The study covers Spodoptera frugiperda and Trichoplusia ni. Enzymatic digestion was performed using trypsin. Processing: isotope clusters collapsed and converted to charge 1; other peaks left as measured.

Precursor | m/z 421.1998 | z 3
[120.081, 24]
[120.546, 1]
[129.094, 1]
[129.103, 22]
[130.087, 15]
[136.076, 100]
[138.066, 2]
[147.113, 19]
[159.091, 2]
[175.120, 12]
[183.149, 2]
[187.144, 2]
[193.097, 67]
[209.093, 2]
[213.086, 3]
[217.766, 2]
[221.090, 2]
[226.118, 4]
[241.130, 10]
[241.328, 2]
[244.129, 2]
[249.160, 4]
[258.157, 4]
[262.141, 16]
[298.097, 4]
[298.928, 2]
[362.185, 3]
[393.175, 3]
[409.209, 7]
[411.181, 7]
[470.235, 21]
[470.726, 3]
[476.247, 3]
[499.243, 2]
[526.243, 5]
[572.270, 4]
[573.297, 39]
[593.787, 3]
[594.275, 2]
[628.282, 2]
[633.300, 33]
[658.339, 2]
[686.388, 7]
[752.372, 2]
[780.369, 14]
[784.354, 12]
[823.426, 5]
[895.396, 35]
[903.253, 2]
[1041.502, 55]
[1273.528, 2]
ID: GYTRPDYFDK
Match confidence: 0.99
Competing matches: n/a
Modified residues: none
Formula: C58H80N14O18
Calculated mass: 1260.5775 Da
Precursor error: +0.1 ppm
Share of listed intensity explained: 64%
Cleavages seen: 7 of 9
Source protein: Pyroglutamyl-peptidase 1-like (LOC113502016, A0A7E5WGB7)
Species: Trichoplusia ni
Stretches of unproven order: G1-Y2, P5-D6
What each peak is:
y1+	147.113
y2+	262.141
y3+	409.209
y4+	572.270
y6+	784.354
y7++	470.726
y8+	1041.502
b2+	221.090
y1-H2O+	129.103
y1-NH3+	130.087
y2-H2O+	244.129
y9-H2O++	593.787
y9-NH3++	594.275
a2+	193.097
int(PD)	213.086
int(TR)	258.157
int(TRPD)	470.235
imm(F)	120.081
imm(Y)	136.076